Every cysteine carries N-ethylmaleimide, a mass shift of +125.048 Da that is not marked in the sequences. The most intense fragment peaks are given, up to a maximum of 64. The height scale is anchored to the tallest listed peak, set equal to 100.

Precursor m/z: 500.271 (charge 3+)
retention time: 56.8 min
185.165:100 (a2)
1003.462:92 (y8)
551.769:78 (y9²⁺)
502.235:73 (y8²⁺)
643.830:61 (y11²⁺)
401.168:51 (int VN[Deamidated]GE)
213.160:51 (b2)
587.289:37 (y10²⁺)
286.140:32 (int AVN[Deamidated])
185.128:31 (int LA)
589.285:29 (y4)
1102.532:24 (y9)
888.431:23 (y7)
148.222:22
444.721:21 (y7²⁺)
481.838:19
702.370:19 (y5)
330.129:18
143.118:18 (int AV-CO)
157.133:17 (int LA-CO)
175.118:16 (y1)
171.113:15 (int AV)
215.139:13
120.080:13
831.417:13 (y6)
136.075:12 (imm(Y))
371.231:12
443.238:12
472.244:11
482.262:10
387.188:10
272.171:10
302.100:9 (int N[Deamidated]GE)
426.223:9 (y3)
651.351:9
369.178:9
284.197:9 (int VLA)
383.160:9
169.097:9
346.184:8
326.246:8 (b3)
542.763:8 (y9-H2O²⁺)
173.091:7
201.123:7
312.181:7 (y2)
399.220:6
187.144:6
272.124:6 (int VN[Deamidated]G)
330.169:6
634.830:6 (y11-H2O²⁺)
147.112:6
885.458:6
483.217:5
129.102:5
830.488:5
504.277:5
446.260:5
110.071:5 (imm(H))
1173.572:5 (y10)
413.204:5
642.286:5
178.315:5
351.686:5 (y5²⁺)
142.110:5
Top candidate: LVLAVN[Deamidated]GEIYNHR (99%)
Mods: deamidation on N6
Calculated monoisotopic mass: 1497.7940 Da
Intensity explained: 76%
Measured neutral mass: 1497.791 Da
Order not fixed by the main ion series: L1-V2

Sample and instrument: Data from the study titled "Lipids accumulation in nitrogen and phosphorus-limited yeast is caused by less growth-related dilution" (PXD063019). The study covers Yarrowia lipolytica and Rhodotorula toruloides. The sample: strain: IFO0880; material: cells; method: label-free data-dependent acquisition, Orbitrap Fusion Lumos. Proteins were digested with trypsin. Ion dissociation was performed by HCD.